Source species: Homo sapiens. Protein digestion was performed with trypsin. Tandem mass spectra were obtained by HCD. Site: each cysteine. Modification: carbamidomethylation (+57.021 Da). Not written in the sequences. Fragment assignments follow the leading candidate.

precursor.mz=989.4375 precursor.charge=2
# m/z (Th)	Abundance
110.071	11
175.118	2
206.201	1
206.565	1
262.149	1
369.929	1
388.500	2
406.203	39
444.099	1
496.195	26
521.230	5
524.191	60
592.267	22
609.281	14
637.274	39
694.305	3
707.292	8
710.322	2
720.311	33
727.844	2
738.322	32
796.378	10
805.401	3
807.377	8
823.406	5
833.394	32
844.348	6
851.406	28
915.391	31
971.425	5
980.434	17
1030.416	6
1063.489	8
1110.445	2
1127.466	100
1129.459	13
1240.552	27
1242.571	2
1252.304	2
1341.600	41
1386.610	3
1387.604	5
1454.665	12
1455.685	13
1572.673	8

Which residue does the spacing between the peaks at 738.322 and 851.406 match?
The gap is 113.084, which matches leucine or isoleucine (L/I), residue mass 113.084.

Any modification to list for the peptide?
Yep: cyclisation to pyroglutamate on the N-terminus.

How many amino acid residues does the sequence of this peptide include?
Its length is 19 residues.

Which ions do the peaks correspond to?
175.118 y1, 262.149 y2, 406.203 y4, 521.230 y5, 592.267 y6, 707.292 y7, 844.348 y8, 915.391 y9, 1030.416 y10, 1127.466 y11, 1240.552 y12, 1341.600 y13, 727.844 y14(2+), 796.378 y15(2+), 524.191 b5, 637.274 b6, 738.322 b7, 851.406 b8, 1063.489 b10, 1386.610 b13, 1572.673 b15, 1110.445 y11-NH3, 720.311 b7-H2O, 833.394 b8-H2O, 496.195 a5, 609.281 a6, 823.406 a8, 980.434 precursor-H2O(2+), 110.071 immonium H

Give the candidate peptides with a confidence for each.
(-17.03)-QSGMHLTLPDAHDADSGSR
How sure: 0.99
Other candidates: n/a

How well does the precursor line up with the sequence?
The calculated m/z equals 989.4396; accordingly, the error equals -2.1 ppm.

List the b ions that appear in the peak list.
b5, b6, b7, b8, b10, b13 and b15.

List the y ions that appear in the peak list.
y1, y2, y4, y5, y6, y7, y8, y9, y10, y11, y12, y13, y14 and y15.